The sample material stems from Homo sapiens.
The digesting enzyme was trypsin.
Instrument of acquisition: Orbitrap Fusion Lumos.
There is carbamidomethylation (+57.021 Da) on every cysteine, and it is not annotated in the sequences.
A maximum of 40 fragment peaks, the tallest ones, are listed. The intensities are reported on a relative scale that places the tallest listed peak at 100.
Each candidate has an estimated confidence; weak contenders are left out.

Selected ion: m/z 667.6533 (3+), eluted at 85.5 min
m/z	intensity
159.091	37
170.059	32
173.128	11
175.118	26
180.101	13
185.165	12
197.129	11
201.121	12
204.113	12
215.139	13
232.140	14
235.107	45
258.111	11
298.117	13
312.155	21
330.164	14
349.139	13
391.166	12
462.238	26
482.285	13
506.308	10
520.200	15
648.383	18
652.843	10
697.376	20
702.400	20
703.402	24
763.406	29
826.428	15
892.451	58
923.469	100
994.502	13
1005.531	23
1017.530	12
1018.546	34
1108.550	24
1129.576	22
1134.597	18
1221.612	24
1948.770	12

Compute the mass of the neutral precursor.
1999.938 Da, calculated as (m/z − 1.00728) × 3.

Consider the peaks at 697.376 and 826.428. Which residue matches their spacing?
The gap is 129.052, which matches glutamate (E), residue mass 129.043.

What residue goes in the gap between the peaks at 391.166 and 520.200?
Observed difference: 129.034. Matching residue: glutamate (E). Residue mass: 129.043.

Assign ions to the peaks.
y8 = 923.47, a2 = 235.11, y1 = 175.12, y8++ = 462.24, y10 = 1108.55, y6 = 697.38, y7 = 826.43, b4 = 520.20, y2 = 232.14, y9 = 994.50, y4 = 482.29, b3 = 391.17

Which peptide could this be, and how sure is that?
DFQELLM(+15.99)NAPESQHLGR
Probability correct: 99%

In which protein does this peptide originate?
Retinal-specific phospholipid-transporting ATPase ABCA4 (ABCA4, P78363), residues 108 to 124.

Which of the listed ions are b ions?
b3 and b4.

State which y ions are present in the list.
y1, y2, y4, y6, y7, y8, y9 and y10.